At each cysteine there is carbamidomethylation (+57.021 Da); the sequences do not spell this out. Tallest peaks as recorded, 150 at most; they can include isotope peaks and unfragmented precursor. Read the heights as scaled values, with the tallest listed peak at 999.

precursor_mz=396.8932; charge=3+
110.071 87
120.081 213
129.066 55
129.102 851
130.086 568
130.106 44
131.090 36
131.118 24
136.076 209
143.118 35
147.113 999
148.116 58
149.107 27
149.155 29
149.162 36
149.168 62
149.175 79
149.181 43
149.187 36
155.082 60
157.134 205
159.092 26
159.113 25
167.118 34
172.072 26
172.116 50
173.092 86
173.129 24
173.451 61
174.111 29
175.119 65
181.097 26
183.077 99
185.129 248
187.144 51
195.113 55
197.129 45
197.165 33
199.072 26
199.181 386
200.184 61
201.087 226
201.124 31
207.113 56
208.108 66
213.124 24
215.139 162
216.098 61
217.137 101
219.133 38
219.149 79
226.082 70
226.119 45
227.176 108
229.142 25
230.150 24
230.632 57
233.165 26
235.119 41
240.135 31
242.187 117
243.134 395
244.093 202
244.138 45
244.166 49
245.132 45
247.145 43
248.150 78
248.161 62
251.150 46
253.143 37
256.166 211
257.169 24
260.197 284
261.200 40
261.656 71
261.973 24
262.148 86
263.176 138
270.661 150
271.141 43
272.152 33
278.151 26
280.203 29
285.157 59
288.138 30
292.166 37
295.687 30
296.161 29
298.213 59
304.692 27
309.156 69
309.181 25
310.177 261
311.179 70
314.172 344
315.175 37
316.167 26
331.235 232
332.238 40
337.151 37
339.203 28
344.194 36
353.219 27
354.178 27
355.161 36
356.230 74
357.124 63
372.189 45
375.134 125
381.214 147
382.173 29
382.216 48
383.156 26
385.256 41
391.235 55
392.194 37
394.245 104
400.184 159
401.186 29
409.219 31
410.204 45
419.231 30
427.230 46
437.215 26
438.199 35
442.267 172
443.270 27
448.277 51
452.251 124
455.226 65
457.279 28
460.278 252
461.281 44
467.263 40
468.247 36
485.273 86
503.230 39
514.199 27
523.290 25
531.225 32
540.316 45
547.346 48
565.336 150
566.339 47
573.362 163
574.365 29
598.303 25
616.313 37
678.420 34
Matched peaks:
  129.102 y1-H2O+
  130.086 y1-NH3+
  130.106 y1-H2O+ iso1
  131.090 y1-NH3+ iso1
  147.113 y1+
  148.116 y1+ iso1
  242.187 b2+
  260.197 y2+
  261.200 y2+ iso1
  296.161 internal-LEA-H2O
  314.172 internal-LEA
  315.175 internal-LEA iso1
  331.235 y3+
  332.238 y3+ iso1
  339.203 b3-NH3+
  344.194 y6-NH3++
  354.178 internal-KNE-H2O
  356.230 b3+
  357.124 internal-NEM-H2O
  372.189 internal-KNE
  375.134 internal-NEM
  442.267 y4-H2O+
  443.270 y4-H2O+ iso1
  457.279 a4+
  460.278 y4+
  461.281 y4+ iso1
  467.263 b4-H2O+
  468.247 b4-NH3+
  485.273 b4+
  503.230 internal-KNEM
  573.362 y5+
  574.365 y5+ iso1
  598.303 b5-H2O+
  616.313 b5+
Likeliest peptide: LKNEMLEAIK
Confidence: 0.99
Monoisotopic mass: 1187.6584 Da; Precursor mass error: -0.5 ppm; Intensity explained: 38%; Bonds covered: 8 of 9; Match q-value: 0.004; From protein: ATP--cob(I)alamin adenosyltransferase (HMPREF0397_1337, D5RDQ2); Location: 1233-1242; Taxon: Fusobacterium nucleatum; Measured neutral mass: 1187.658 Da

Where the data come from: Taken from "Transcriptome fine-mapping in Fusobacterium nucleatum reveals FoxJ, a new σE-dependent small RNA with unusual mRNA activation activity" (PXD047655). The biological material was derived from Fusobacterium nucleatum subsp. nucleatum ATCC 23726. Sample details: strain: ATCC 23726; material: cells; genome: NZ_CP028109.1. Peptides were generated by digestion with trypsin. Precursors were fragmented using HCD; instrument: Orbitrap Fusion.